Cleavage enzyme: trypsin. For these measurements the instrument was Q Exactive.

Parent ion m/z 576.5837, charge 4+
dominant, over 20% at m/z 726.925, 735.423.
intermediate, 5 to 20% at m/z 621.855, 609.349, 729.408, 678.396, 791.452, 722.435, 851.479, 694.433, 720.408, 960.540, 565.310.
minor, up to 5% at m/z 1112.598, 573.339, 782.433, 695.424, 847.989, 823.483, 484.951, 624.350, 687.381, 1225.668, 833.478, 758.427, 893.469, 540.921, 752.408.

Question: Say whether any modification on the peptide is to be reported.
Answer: No modifications to list.

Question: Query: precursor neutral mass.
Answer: That works out to 2302.306 Da: (m/z − 1.00728) × 4.

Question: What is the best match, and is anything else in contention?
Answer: VQRPQIEPIIYRDLFLFR, high

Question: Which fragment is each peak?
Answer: 484.951 -> y11^3; 565.310 -> y8^2; 609.349 -> b5; 621.855 -> y9^2; 678.396 -> y10^2; 695.424 -> y5; 722.435 -> b6; 726.925 -> y11^2; 735.423 -> y17^3; 758.427 -> int. PIIYRD; 782.433 -> y12-H2O^2; 791.452 -> y12^2; 823.483 -> a7; 833.478 -> b7-H2O; 847.989 -> y13^2; 851.479 -> b7; 960.540 -> y15^2; 1112.598 -> y8-NH3; 1225.668 -> y9-NH3